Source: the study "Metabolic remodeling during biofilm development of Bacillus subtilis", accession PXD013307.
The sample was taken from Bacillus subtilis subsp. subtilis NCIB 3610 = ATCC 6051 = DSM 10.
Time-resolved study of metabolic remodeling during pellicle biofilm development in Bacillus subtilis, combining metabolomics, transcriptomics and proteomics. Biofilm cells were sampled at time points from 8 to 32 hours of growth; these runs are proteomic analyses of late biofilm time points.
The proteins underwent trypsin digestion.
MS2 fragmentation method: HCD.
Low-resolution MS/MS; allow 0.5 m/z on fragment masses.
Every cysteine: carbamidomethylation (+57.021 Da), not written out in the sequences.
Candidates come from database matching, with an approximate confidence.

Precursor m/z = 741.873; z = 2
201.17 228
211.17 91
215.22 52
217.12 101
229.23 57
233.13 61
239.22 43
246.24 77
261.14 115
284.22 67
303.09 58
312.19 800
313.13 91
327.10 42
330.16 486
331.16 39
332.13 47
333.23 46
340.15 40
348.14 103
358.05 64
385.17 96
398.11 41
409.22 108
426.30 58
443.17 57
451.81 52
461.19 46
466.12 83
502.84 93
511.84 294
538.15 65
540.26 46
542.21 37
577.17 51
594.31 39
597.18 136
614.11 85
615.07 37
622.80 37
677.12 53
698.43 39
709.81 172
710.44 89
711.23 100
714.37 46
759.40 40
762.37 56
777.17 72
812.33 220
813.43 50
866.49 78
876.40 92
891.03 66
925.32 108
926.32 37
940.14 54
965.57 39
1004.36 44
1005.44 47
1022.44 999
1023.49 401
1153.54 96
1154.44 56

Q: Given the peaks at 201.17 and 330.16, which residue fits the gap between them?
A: They sit 128.99 apart, and that matches glutamate (E) (residue mass 129.04).

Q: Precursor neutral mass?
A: By the relation M = (m/z − 1.00728) × 2, M is 1481.731 Da.

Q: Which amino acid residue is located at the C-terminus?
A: Lysine, written K.

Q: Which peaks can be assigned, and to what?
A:
246.24	y2
409.22	y3
597.18	y5
711.23	y6
812.33	y7
1022.44	y9
511.84	y9++
1153.54	y10
201.17	b2
330.16	b3
461.19	b4
229.23	y2-NH3
1004.36	y9-H2O
1005.44	y9-NH3
502.84	y9-H2O++
312.19	b3-H2O
443.17	b4-H2O
925.32	y8 or b9-H2O
813.43	y7 isotope
1023.49	y9 isotope
1154.44	y10 isotope

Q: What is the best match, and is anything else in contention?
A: LSEMPLTNGMYVK - confident, 99%

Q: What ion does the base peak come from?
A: m/z: 1022.44 | Ion: y9 | Description: the last 9 residues (PLTNGMYVK), charge 1+

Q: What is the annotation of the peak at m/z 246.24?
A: m/z 246.24 is due to y2, that is, the last 2 residues (VK), charge 1+.